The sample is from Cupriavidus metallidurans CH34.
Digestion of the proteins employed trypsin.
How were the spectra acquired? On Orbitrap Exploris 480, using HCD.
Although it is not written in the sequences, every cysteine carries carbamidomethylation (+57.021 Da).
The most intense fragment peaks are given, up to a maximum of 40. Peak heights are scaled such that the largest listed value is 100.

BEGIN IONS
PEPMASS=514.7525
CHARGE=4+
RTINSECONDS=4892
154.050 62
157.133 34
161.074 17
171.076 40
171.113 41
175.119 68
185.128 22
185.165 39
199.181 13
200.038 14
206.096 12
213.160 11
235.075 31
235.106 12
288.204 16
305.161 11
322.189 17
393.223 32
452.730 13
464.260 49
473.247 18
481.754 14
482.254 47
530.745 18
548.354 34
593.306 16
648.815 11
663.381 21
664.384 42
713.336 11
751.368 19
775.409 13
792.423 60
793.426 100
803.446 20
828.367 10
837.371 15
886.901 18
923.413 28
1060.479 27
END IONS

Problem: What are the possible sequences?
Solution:
1. VAIVDFDVHHGN[+0.9840]GTEAAFR (0.95)

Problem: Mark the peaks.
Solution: b2 = 171.113 | y1 = 175.119 | y2-17 = 305.161 | y2 = 322.189 | y3 = 393.223 | y4 = 464.260 | y10^2 = 530.745 | y5 = 593.306 | y12^2 = 648.815 | y7 = 751.368 | y15-18^2 = 828.367 | y15^2 = 837.371 | y16^2 = 886.901 | y9 = 923.413 | y10 = 1060.479

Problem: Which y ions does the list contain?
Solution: y1, y2, y3, y4, y5, y7, y9, y10, y12, y15 and y16.

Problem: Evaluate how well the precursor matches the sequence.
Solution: Calc. m/z 514.7525, error -0.1 ppm.

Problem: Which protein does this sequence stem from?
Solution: Deacetylase, histone deacetylase family (Rmet_0733, Q1LQF7), residues 157 to 175.